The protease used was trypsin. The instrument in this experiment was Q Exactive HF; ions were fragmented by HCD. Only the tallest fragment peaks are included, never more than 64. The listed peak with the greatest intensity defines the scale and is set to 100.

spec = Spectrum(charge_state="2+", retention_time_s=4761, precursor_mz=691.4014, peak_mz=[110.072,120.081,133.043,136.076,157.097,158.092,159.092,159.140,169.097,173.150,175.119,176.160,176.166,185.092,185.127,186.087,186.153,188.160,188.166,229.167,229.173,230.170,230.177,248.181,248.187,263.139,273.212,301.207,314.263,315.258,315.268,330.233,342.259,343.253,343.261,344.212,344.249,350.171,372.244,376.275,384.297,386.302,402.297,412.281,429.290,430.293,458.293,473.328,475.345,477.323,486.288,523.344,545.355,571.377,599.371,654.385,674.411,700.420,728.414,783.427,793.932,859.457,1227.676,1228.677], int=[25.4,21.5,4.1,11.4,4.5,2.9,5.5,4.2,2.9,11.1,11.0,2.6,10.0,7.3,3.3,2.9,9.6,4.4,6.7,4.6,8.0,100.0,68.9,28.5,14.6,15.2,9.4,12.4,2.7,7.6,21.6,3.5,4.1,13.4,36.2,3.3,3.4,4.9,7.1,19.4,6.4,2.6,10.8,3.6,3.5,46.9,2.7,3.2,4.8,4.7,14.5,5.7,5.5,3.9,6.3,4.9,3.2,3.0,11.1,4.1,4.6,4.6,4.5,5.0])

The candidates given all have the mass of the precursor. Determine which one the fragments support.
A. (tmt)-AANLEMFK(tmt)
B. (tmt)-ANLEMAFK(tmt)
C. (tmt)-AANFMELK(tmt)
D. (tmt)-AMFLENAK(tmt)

(A)
b and y ions matched in the spectrum: 10 for A, 4 for B, 4 for C and 2 for D.

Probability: 99%
Peaks accounted for:
y(1) +K(tmt)	376.275
y(2) +F	523.344
y(3) +M	654.385
y(4) +E	783.427
b(1) +(tmt)-A	301.207
b(2) +A	372.244
b(3) +N	486.288
b(4) +L	599.371
b(5) +E	728.414
b(6) +M	859.457
a(1)	273.212
a(2)	344.249
a(3)	458.293
a(4)	571.377
a(5)	700.420
imm F	120.081
tag ion	230.170